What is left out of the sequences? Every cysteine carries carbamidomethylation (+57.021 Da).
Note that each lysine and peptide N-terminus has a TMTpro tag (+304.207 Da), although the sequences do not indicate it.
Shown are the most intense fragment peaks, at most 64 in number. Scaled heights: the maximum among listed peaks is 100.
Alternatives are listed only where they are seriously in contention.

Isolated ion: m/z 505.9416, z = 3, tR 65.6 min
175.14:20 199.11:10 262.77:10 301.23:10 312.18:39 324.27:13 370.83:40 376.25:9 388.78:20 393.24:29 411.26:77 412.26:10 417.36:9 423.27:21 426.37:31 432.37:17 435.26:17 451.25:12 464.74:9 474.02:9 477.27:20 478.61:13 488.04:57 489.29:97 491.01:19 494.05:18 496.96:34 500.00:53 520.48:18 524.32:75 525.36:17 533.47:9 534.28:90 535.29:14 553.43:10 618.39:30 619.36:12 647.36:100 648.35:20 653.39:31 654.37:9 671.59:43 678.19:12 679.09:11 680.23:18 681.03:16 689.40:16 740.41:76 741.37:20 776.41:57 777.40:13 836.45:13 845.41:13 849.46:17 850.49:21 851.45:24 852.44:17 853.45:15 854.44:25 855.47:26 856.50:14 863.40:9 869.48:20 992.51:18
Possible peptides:
  GDGLESELVHR (99%)
PTMs: only the fixed ones
Chemical formula: C58[13C]7H107N17[15N]2O22
Precursor mass error: +1.1 ppm
Share of listed intensity explained: 67%
Peak labels: 175.14 (y1), 312.18 (y2), 411.26 (y3), 524.32 (y4), 262.77 (y4++), 653.39 (y5), 740.41 (y6), 370.83 (y6++), 869.48 (y7), 435.26 (y7++), 520.48 (y9++), 477.27 (b2), 534.28 (b3), 647.36 (b4), 776.41 (b5), 388.78 (b5++), 863.40 (b6), 432.37 (b6++), 992.51 (b7), 496.96 (b7++), 553.43 (b8++), 671.59 (b10++), 393.24 (y3-H2O), 845.41 (b6-H2O), 423.27 (b6-H2O++), 488.04 (b7-H2O++), 500.00 (prec-H2O+++), 412.26 (y3 isotope), 525.36 (y4 isotope), 535.29 (b3 isotope), 648.35 (b4 isotope), 654.37 (y5 isotope), 741.37 (y6 isotope), 777.40 (b5 isotope)

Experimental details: The sample was taken from Rattus norvegicus. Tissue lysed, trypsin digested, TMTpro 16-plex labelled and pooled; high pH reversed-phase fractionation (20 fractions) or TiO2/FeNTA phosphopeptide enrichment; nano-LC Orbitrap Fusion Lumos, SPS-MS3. The sample: strain: Sprague Dawley; material: supraoptic nucleus (neuronal cell bodies); group: treatments mixed within TMT plex: control and 48 h water deprivation; fraction: 12. enzyme=trypsin. The instrument in this experiment was Orbitrap Fusion Lumos; ions were fragmented by CID. Expect fragment mass errors of up to 0.5 m/z.